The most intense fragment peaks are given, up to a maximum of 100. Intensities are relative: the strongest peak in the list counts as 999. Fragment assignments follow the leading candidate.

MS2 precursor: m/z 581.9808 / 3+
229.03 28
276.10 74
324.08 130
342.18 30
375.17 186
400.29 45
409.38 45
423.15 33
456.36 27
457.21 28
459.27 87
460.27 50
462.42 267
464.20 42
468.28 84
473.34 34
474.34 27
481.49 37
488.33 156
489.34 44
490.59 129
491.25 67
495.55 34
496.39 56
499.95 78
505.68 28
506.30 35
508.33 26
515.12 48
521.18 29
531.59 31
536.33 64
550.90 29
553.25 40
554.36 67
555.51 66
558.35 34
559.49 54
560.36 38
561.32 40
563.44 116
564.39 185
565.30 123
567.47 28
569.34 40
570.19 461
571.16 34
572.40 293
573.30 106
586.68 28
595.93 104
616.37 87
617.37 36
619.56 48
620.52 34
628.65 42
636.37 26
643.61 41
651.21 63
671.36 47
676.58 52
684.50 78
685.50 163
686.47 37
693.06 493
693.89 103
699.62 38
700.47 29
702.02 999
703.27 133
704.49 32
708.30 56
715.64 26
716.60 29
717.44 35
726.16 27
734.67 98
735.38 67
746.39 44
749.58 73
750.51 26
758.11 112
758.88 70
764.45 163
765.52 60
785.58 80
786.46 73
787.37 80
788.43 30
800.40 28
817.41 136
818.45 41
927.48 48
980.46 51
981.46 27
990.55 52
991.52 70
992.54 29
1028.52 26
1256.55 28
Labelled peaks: y12(2+) = 702.02, y12-18(2+) = 693.06, y3 = 375.17, b7 = 764.45, b12(2+) = 685.50, y4 = 488.33, y7 = 817.41, y6 = 703.27, b3-18 = 324.08, y8(2+) = 490.59, y10(2+) = 595.93, b13(2+) = 734.67, y5 = 616.37, y2 = 276.10, b7 isotope = 765.52, y8 = 980.46, b8 = 927.48, y4 isotope = 489.34, b7-18 = 746.39, y7 isotope = 818.45, y5 isotope = 617.37, b3 = 342.18, b2 = 229.03, b11 = 1256.55, y8 isotope = 981.46
Best candidate: EVLPDPLYNSQLVTR
How sure: 99%
Other possibilities: none
Modified residues: none; Chemical formula: C78H126N20O25; Monoisotopic mass: 1742.9203 Da; Intensity explained: 42%; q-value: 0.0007

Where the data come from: Protein digestion was performed with trypsin. Mass spectrometer LTQ Orbitrap Velos, fragmentation CID. Low-resolution MS/MS; allow 0.5 m/z on fragment masses.